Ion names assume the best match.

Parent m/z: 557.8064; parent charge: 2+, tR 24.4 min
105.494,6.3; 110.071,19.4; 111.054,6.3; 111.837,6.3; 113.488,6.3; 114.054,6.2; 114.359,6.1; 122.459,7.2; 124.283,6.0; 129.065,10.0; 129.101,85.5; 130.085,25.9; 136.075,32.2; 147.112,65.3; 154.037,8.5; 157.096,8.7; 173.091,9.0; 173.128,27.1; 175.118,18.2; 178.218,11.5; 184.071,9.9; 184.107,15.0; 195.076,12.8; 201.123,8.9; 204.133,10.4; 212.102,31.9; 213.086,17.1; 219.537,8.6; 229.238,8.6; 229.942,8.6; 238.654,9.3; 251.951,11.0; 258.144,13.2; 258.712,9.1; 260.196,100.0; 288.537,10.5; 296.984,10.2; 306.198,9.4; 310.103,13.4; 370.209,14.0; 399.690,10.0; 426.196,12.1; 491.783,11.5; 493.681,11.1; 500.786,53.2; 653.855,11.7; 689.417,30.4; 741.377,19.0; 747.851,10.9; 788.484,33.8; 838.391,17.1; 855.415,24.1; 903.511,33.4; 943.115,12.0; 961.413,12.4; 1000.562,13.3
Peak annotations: 147.112 y1 +K, 260.196 y2 +I, 689.417 y6, 788.484 y7 +V, 903.511 y8 +D, 1000.562 y9 +P, 500.786 y9(2+), 212.102 b2 +NP, 426.196 b4 +DV, 855.415 b8, 129.101 y1-H2O, 130.085 y1-NH3, 491.783 y9-H2O(2+), 195.076 b2-NH3, 310.103 b3-NH3, 838.391 b8-NH3, 184.107 a2, 213.086 int PD
Interpretation: NPDVSKVDIK
Match probability: 99%
Modified residues: none
Precursor error: -4.2 ppm
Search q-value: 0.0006
Source protein: AsmA family protein (Fjoh_1548, A5FJN3)
Organism: Flavobacterium johnsoniae
Observed mass: 1113.598 Da
Residues the ladder does not order: S5-D8

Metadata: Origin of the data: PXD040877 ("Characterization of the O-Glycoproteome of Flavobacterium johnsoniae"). The sample was sourced from Flavobacterium johnsoniae UW101. Conditions of this sample: strain: UW101; extract: SDS-PAGE gel bands, trypsin digest. Protease for the digest: trypsin. Instrument = Orbitrap Fusion Lumos.